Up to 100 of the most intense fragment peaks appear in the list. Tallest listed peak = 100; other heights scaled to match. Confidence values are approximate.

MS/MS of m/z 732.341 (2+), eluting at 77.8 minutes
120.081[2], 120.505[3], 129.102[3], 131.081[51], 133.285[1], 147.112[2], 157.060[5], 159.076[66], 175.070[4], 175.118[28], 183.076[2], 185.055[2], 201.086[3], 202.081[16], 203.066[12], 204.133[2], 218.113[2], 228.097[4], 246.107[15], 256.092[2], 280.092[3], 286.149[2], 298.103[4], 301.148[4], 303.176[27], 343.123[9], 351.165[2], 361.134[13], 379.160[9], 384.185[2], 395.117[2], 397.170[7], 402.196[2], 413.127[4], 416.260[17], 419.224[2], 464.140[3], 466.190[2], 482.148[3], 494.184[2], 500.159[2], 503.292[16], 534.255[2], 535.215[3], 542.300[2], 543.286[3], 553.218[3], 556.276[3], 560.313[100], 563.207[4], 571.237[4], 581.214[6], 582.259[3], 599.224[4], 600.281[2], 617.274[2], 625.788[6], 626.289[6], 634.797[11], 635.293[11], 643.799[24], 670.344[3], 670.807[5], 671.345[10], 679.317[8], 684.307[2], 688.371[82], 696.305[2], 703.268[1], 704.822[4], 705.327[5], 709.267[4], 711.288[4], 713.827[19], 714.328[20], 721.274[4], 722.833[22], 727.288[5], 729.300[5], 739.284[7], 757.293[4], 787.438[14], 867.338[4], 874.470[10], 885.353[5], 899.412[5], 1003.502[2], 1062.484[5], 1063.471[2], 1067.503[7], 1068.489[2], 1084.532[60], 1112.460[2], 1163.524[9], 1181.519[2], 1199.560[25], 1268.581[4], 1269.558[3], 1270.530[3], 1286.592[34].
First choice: SNVTYDDIHNTGK (prob. 80%)
Neutral mass: 1462.667 Da
Assignments: 129.102 -> y1-H2O; 147.112 -> y1; 185.055 -> b2-NH3; 202.081 -> b2; 204.133 -> y2; 301.148 -> b3; 384.185 -> b4-H2O; 402.196 -> b4; 419.224 -> y4; 556.276 -> y5; 571.237 -> b10-H2O++; 582.259 -> y10++; 899.412 -> y8; 1062.484 -> y9; 1163.524 -> y10

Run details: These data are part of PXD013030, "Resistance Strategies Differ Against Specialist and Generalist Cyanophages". Sample details: organism: Synechococcus; treatment: cyanophage infection. Enzymatic digestion was performed using trypsin. Run on Q Exactive, fragmented with HCD.